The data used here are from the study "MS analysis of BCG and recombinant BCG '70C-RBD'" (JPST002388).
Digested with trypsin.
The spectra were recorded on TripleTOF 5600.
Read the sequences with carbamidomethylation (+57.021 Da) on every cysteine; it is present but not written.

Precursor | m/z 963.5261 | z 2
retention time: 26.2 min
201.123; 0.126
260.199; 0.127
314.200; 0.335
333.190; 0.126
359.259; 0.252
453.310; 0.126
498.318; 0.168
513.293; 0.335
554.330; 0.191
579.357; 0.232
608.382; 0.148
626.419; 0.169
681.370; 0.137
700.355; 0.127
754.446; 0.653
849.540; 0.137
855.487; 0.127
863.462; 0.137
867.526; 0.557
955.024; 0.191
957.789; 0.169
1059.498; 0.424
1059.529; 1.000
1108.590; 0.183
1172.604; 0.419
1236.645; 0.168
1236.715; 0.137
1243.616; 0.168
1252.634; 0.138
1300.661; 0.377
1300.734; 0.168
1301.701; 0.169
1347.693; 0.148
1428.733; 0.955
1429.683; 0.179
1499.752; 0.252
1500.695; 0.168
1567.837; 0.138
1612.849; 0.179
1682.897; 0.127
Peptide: SIIIAGAGAIGM[Oxidation]EFGYVLK
Reliability: secure, 99%
Modified residues: oxidation on M12 | Elemental formula: C89H144N20O25S | Monoisotopic mass: 1925.0332 Da | Explained intensity: 70% | Bond coverage: 12 of 18 | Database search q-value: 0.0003 | Precursor neutral mass: 1925.038 Da | Residues whose order the peaks leave open: S1-I2, G6-A7, G11-M12, E13-F14, G15-Y16, L18-K19
Labelled peaks:
- y2, 260.199
- y3, 359.259
- y5, 579.357
- y7, 855.487
- y9, 1059.529
- y10, 1172.604
- y11, 1243.616
- y12, 1300.661
- y14, 1428.733
- y15, 1499.752
- y16, 1612.849
- y17++, 863.462
- b2, 201.123
- b3, 314.200
- b5, 498.318
- b9, 754.446
- b10, 867.526
- b14, 1347.693
- b16, 1567.837
- y10-CH4SO, 1108.590
- b7-H2O, 608.382
- b10-H2O, 849.540
- p-NH3++, 955.024